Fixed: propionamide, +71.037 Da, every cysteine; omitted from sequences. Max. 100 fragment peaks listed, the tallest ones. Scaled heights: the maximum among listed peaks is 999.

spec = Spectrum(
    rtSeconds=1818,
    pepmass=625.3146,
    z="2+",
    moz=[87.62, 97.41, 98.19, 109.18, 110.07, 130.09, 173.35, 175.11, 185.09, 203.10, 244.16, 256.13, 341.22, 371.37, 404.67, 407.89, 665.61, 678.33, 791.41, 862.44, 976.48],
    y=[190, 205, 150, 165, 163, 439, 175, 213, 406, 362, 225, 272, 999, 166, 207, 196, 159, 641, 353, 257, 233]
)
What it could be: {"TTANAIYCPPK": "99%"}
Calculated monoisotopic mass: 1248.6173 Da; Precursor error: -2.1 ppm; Explained intensity: 71%; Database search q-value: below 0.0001; Measured neutral mass: 1248.615 Da
Peak annotations:
| m/z | ion |
|---|---|
| 244.16 | y2 |
| 341.22 | y3 |
| 678.33 | y5 |
| 791.41 | y6 |
| 862.44 | y7 |
| 976.48 | y8 |
| 203.10 | b2 |
| 130.09 | y1-NH3 |
| 185.09 | b2-H2O |
| 256.13 | b3-H2O |
| 175.11 | a2 |

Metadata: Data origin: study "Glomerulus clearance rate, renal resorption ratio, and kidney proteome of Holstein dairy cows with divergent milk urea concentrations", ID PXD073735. The sample is from Bos taurus. Sample details: strain: German Holstein; material: kidney cortex and medulla; medium: total mixed ration, 15% crude protein. Proteins were proteolysed with trypsin. Instrument for these spectra: Q Exactive HF.